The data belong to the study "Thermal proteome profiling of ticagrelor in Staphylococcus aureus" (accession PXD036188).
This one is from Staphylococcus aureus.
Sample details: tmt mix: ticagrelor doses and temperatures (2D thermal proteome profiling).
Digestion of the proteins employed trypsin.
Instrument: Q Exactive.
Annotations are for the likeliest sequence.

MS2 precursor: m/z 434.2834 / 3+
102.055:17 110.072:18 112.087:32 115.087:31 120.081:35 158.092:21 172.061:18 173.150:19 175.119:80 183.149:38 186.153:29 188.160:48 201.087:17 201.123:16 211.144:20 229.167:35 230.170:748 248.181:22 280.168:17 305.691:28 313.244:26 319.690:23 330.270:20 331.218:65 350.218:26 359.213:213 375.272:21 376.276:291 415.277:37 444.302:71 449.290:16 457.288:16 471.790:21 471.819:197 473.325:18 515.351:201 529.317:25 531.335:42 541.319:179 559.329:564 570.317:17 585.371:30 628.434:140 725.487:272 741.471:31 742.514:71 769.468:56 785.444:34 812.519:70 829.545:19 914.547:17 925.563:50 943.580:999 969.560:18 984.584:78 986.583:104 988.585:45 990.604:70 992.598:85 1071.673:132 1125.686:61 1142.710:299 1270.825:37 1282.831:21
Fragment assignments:
E immonium	102.055
R-17 immonium	112.087
int(PL-28)	183.149
int(IS)	201.123
int(PL)	211.144
whole tag	230.170
a1	331.218
b1	359.213
y1	376.276
y5^2+	415.277
a2	444.302
y6^2+	471.819
y2-17	515.351
a3	531.335
b3-18	541.319
b3	559.329
y3-17	628.434
y4-17	725.487
a5	741.471
y4	742.514
b5	769.468
y5-17	812.519
y5	829.545
b6	925.563
Hits: {"[TMT6plex]-EISPLRK[TMT6plex]": "99%"}
Modifications: a TMT 6/10/11-plex tag on the N-terminus and a TMT 6/10/11-plex tag on K7 | Monoisotopic mass: 1299.8280 Da | Intensity explained: 56%